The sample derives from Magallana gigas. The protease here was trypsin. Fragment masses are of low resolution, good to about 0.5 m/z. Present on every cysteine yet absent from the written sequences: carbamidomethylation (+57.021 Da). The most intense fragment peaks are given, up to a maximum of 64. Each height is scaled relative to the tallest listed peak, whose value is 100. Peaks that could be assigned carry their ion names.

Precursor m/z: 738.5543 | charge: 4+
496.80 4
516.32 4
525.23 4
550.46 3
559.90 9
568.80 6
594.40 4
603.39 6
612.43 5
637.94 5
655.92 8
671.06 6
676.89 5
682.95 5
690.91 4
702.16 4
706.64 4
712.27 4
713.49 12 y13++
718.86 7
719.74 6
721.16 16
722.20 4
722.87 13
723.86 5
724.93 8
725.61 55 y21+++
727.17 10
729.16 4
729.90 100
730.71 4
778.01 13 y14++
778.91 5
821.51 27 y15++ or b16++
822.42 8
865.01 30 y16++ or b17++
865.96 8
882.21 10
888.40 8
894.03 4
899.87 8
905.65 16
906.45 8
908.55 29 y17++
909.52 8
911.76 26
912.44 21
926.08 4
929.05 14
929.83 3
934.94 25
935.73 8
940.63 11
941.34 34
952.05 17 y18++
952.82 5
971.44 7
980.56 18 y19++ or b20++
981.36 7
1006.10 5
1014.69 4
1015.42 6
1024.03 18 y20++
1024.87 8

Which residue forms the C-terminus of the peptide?
Lysine (K).

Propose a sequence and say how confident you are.
MSADRESQSGSSSSEDSGSSESKDEQEK
How sure: secure

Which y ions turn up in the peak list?
y13, y14, y17, y18, y20 and y21.

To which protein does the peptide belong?
Stress-70 protein, mitochondrial (CGI_10016162, K1P9D0), residues 671 to 698 (shared; other genes: 7).